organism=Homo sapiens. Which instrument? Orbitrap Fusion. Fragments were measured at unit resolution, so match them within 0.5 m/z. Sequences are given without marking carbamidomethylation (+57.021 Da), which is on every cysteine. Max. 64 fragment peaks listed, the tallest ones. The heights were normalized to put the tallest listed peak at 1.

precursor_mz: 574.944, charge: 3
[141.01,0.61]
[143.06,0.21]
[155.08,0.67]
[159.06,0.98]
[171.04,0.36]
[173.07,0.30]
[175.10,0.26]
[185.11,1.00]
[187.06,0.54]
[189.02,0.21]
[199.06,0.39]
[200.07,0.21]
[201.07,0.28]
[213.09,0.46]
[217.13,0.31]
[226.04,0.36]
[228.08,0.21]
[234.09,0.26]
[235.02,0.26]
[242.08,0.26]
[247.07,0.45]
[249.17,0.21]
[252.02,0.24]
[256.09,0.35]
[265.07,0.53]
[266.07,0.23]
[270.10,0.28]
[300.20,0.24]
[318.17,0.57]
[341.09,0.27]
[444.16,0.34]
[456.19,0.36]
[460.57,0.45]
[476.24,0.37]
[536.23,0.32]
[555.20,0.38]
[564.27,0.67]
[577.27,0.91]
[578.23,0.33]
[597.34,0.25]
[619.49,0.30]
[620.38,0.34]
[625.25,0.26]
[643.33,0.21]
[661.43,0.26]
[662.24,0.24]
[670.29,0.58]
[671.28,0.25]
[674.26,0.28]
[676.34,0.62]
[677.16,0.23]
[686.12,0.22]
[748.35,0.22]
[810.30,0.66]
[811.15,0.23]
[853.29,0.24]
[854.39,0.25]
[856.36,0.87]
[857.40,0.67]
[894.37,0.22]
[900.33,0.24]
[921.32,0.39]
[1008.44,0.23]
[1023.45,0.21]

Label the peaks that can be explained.
155.08 [y1] | 318.17 [y2] | 476.24 [y4] | 577.27 [y5] | 676.34 [y6] | 894.37 [y8] | 1023.45 [y9] | 187.06 [b2] | 564.27 [b5] | 900.33 [b8] | 300.20 [y2-H2O] | 159.06 [a2] | 578.23 [y5+i] | 677.16 [y6+i]

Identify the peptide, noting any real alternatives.
GEFDDK[Label:13C(6)15N(2)]EAFVTSAYK[Label:13C(6)15N(2)], probability 0.99

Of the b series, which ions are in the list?
b2, b5 and b8.

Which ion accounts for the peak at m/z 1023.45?
Assignment for m/z 1023.45: y9, i.e. the last 9 residues (EAFVTSAYK), charge 1+.

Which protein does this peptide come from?
Nuclear speckle splicing regulatory protein 1 (NSRP1, Q9H0G5), residues 135 to 149.